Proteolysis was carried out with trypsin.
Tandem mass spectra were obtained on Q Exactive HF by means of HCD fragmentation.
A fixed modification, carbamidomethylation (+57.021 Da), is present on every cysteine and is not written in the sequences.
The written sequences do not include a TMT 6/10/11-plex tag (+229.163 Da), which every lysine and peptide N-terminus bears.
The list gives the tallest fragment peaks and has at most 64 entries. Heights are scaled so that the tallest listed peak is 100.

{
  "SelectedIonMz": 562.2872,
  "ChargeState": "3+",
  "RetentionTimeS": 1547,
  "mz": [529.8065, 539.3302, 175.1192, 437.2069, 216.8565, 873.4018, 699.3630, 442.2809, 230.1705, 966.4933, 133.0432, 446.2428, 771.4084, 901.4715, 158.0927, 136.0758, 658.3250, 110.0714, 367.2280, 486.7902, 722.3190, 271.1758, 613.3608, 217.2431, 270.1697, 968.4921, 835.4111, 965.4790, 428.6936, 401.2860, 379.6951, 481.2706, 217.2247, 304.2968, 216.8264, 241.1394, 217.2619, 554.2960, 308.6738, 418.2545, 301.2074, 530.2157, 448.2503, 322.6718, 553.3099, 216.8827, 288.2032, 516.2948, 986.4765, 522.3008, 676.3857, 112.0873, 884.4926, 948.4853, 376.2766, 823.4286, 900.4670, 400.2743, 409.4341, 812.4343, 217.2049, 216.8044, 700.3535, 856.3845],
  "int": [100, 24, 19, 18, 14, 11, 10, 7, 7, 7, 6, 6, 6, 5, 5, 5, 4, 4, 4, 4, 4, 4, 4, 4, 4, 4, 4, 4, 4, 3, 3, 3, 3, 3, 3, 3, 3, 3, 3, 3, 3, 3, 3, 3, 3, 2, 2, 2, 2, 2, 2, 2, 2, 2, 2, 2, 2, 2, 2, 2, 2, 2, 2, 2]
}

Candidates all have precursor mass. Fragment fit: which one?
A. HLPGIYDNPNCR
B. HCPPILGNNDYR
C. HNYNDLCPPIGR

Answer: C
Matching b and y ions: 2 for A, 2 for B and 14 for C.

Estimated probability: 0.95
Peak labels:
  110.07 Imm-H
  112.09 Imm-R-NH3
  133.04 Imm-C(cam)
  136.08 Imm-Y
  158.09 y1-NH3
  175.12 y1
  230.17 cleaved tag
  241.14 b2^2+
  270.17 y5^2+
  322.67 b3^2+
  367.23 b1
  379.70 b4^2+
  428.69 b5-NH3^2+
  437.21 b5^2+
  442.28 y4
  481.27 b2
  522.30 y5-NH3
  539.33 y5
  699.36 y6
  812.43 y7
  856.38 b5-NH3
  873.40 b5
  968.49 b6-H2O
  986.48 b6